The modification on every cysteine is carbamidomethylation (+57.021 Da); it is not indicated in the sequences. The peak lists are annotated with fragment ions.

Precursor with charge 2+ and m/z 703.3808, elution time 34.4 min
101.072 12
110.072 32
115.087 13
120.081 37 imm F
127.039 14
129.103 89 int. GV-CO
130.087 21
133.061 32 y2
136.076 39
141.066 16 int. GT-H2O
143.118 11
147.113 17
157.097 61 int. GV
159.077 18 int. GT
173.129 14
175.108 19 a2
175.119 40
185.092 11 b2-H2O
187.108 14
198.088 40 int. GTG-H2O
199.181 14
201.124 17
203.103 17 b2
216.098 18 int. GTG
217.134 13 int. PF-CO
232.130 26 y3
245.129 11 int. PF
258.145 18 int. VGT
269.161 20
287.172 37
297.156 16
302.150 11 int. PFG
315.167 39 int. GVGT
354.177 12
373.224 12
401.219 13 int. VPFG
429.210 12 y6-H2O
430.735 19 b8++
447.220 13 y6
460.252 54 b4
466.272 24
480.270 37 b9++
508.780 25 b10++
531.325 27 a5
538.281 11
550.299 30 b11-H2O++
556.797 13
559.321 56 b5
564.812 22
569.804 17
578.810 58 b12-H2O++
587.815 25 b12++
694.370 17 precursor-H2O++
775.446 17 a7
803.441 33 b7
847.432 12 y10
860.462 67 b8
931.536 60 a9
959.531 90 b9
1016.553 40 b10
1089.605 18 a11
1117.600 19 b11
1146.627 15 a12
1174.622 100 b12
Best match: TTTRVPFGVGTGVGG
Reliability: confident
Formula: C61H100N18O20
Calculated mass: 1404.7361 Da
Precursor error: +7.8 ppm
Matched intensity: 75%
Backbone bonds with an ion: 10 of 14
Order taken from the database: T3-R4, P6-F7

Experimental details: Palaeoproteomic analysis of the ground layer of canvas paintings from the Danish Golden Age, to identify the protein-based materials used. Samples from ten paintings were digested and measured by LC-MS/MS alongside laboratory blanks, and the data were also processed with a metabolomics workflow. Sample details: material: painting ground layer (canvas). Proteins were cut into peptides with trypsin. Acquisition details: instrument Q Exactive HF, fragmentation HCD.